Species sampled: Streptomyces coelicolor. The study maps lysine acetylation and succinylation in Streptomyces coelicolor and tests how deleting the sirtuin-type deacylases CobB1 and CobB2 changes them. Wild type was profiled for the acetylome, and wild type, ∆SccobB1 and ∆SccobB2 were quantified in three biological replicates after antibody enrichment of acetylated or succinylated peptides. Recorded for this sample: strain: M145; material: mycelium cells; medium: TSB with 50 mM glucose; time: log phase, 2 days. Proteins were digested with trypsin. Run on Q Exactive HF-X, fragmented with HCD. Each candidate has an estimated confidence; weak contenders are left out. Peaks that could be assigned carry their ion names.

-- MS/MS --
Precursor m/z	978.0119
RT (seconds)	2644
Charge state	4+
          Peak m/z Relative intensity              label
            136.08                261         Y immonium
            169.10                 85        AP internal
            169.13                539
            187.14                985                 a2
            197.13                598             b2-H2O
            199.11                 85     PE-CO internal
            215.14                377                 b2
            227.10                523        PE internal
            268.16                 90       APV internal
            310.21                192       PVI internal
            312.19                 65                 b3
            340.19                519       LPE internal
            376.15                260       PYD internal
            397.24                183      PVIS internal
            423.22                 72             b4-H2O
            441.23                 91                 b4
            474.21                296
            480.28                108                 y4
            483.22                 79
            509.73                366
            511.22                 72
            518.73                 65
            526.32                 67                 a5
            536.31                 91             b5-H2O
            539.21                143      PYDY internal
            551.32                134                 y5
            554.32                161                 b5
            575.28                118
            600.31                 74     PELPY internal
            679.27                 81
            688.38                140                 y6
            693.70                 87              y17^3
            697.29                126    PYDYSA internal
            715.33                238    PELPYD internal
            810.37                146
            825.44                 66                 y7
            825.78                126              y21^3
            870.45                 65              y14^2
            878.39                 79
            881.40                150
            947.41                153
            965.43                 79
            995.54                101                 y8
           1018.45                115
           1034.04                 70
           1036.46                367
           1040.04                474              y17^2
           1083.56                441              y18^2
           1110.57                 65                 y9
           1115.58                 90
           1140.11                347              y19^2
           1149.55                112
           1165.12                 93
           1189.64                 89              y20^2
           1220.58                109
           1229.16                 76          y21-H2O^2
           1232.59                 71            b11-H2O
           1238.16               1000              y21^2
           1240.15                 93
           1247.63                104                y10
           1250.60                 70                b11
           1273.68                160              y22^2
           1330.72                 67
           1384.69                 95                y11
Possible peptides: {"TLPELPYDYSALAPVISPEIIELHHDK(ac)HHAAYVK": "high"}
Mods: acetylation on K27
Molecular formula: C182H274N44O52
Monoisotopic mass: 3908.0149 Da
Error: +0.9 ppm
Share of listed intensity explained: 73%
Bonds covered: 20 of 33
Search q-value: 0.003
Precursor neutral mass: 3908.018 Da
Cleavage: one end was not made by the enzyme